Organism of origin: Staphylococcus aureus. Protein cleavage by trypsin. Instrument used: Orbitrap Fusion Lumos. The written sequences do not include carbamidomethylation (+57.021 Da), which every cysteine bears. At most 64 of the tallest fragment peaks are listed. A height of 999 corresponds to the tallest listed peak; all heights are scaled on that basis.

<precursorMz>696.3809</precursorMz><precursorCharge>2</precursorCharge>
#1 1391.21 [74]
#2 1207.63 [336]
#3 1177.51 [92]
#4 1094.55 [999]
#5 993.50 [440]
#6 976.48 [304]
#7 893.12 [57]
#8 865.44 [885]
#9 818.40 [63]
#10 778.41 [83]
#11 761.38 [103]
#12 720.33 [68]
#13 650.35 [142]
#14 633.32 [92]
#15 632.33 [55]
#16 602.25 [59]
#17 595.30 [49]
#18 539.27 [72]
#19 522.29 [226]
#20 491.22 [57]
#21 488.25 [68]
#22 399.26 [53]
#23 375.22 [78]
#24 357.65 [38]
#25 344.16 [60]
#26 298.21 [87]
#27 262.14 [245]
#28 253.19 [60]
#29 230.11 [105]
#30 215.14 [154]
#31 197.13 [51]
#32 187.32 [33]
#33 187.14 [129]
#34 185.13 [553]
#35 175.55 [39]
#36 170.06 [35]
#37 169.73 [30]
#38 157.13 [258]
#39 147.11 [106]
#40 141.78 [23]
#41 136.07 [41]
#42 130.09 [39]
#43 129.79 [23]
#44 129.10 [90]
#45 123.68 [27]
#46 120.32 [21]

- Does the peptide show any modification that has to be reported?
  The answer is no.

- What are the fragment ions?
  y1: 147.11
y2: 262.14
y3: 375.22
y4: 522.29
y5: 650.35
y6: 778.41
y7: 865.44
y8: 993.50
y9: 1094.55
y10: 1207.63
b2: 185.13
b3: 298.21
b4: 399.26
y1-H2O: 129.10
y1-NH3: 130.09
y5-NH3: 633.32
y6-NH3: 761.38
y8-NH3: 976.48
y8-H2O++: 488.25
y9-NH3++: 539.27
a2: 157.13
internal LT-CO: 187.14
internal LT-H2O: 197.13
internal LT: 215.14
internal TQ: 230.11
internal QSQ: 344.16
internal SQQF: 491.22

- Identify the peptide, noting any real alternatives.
  LALTQSQQFIDK, 99%

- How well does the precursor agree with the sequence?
  Compared with the calculated m/z (696.3801), the error amounts to +1.2 ppm.

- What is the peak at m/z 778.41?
  What appears at m/z 778.41 is y6, namely the last 6 residues (QQFIDK), charge 1+.